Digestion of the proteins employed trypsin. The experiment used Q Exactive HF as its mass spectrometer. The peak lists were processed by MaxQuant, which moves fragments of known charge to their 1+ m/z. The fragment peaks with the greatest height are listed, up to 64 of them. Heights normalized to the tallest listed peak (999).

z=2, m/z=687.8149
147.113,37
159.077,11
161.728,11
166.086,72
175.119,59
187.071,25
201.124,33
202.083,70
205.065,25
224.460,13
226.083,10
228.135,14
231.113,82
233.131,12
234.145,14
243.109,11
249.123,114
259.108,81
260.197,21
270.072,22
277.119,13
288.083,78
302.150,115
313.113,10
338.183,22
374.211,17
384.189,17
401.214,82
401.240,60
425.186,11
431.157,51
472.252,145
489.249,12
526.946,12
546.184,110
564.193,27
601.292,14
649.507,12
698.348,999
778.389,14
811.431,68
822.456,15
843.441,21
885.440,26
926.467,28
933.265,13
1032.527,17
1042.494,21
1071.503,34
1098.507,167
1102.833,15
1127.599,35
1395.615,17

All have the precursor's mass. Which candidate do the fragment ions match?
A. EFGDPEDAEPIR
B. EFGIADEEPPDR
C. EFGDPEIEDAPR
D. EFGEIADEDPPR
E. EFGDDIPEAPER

Answer: E
Series b and y, matched ions: 4 for A, 3 for B, 4 for C, 3 for D and 10 for E.

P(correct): 99%
Annotation: 698.348 y_6; 1098.507 y_10; 472.252 y_4; 249.123 a_2; 546.184 b_5-H2O; 401.214 y_3; 259.108 b_2-H2O; 288.083 int(GDD); 811.431 y_7; 175.119 y_1; 431.157 b_4-H2O; 926.467 y_8; 564.193 b_5; 384.189 y_3-NH3; 601.292 y_5; 277.119 b_2